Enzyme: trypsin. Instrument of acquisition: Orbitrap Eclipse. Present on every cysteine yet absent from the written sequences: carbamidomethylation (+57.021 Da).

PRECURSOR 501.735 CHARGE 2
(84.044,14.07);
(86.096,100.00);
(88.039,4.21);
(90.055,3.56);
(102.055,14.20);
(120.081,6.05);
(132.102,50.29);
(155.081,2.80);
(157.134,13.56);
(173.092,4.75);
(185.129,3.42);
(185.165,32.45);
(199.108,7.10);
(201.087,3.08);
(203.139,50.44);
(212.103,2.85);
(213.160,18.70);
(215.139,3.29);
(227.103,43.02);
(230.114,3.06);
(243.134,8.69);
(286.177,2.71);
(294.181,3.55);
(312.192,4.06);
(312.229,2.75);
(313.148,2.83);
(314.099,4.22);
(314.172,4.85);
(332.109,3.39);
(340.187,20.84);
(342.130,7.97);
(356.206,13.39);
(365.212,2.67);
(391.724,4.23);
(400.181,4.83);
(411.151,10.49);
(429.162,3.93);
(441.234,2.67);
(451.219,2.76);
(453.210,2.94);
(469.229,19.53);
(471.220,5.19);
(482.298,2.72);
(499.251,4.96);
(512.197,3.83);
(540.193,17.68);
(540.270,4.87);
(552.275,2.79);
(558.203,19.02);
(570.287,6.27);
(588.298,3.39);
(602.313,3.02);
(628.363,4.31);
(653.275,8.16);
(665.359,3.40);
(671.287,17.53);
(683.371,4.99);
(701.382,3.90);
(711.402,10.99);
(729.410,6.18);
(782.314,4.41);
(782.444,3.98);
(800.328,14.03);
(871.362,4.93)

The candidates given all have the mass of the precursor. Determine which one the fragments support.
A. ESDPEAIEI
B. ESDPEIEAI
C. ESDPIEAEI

The peptide is ESDPEIEAI (B).

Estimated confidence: very high, 99%
Fragment annotation: 84.044 [E-H2O immonium], 86.096 [L/I immonium], 88.039 [D immonium], 102.055 [a1], 132.102 [y1], 173.092 [internal-EA-CO], 185.129 [y2-H2O], 199.108 [internal-PE-CO], 201.087 [internal-EA], 203.139 [y2], 215.139 [internal-EI-CO], 227.103 [internal-PE], 243.134 [internal-EI], 314.099 [b3-H2O], 314.172 [y3-H2O], 332.109 [b3], 340.187 [internal-PEI], 342.130 [internal-DPE], 411.151 [b4-H2O], 429.162 [b4], 469.229 [internal-PEIE], 540.193 [b5-H2O], 540.270 [internal-PEIEA], 558.203 [b5], 653.275 [b6-H2O], 671.287 [b6], 782.314 [b7-H2O], 800.328 [b7], 871.362 [b8]